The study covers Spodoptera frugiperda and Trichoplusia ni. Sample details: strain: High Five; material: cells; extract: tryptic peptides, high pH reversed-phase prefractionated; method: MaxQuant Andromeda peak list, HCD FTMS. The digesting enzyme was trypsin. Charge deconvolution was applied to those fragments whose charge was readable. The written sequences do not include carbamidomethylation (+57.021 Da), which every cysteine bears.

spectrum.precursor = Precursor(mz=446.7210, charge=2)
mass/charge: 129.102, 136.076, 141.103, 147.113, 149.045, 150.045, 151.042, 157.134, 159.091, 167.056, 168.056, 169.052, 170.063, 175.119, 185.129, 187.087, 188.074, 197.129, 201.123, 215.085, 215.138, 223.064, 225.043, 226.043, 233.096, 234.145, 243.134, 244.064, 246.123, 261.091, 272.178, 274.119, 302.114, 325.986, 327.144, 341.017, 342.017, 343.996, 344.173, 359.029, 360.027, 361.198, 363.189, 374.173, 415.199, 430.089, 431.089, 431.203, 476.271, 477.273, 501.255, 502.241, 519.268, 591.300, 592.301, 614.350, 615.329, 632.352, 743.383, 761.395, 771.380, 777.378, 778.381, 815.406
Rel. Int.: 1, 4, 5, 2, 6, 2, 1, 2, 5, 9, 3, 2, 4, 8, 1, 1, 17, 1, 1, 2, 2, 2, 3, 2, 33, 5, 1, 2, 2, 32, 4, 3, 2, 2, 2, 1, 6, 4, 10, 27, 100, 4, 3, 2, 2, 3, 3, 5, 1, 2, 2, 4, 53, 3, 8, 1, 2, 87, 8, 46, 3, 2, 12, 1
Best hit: MEIASWR
Est. probability: 0.95
Other contenders: none
Elemental formula: C39H61N11O11S | Calculated mass: 891.4273 Da | Precursor error: +0.2 ppm | Explained intensity: 54% | Bonds covered: 5 of 6 | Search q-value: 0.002 | Source protein: Protein Spindly (LOC113495390, A0A7E5VNI9) | Protein positions: 168-174 | Protein's organism: Trichoplusia ni | Stretches of unproven order: A4-S5
Fragment annotation: 632.352 is y5; 519.268 is y4; 761.395 is y6; 233.096 is a2; 261.091 is b2; 344.173 is y2-NH3; 175.119 is y1; 743.383 is y6-H2O; 159.091 is imm(W); 431.203 is y3-NH3; 361.198 is y2; 502.241 is y4-NH3; 274.119 is int SW; 615.329 is y5-NH3; 374.173 is b3; 215.138 is int EI-CO; 501.255 is y4-H2O; 246.123 is int SW-CO; 157.134 is int IA-CO; 185.129 is int IA; 243.134 is int EI